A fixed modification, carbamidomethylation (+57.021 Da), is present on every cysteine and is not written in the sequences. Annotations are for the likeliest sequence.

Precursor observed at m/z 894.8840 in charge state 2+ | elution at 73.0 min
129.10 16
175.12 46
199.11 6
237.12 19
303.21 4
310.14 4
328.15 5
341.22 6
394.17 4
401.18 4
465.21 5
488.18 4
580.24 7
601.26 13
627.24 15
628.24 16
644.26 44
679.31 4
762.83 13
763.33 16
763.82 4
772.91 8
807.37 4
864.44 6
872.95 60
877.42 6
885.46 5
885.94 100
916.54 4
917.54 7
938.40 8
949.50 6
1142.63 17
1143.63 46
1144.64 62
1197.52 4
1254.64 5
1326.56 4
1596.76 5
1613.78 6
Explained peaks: 129.10 y_1-18, 237.12 a_2, 394.17 y_3, 465.21 y_4, 580.24 y_5, 679.31 y_6, 762.83 y_13^2+, 763.33 y_13^2+ isotope, 807.37 y_7, 938.40 y_8, 1197.52 y_10, 1326.56 y_11
Assignment: TYPTECVMQVDACSK
Certainty: 0.90
Mods: only the fixed ones | Formula: C73H117N19O27S3 | Theoretical neutral mass: 1787.7528 Da | Precursor mass error: +0.3 ppm | Share of listed intensity explained: 17% | Bond coverage: 9 of 14 | Protein: Kazal-like domain-containing protein (NEMVEDRAFT_v1g9249, A7TB37) | Residues: 25-39 | Observed mass: 1787.753 Da | Residues the ladder does not order: T1-Y2, P3-T4, C6-V7, C13-K15

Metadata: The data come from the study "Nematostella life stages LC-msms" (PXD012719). The biological material was derived from Nematostella vectensis. Enzymatic digestion was performed using trypsin. Note that the data were acquired on Q Exactive with HCD fragmentation.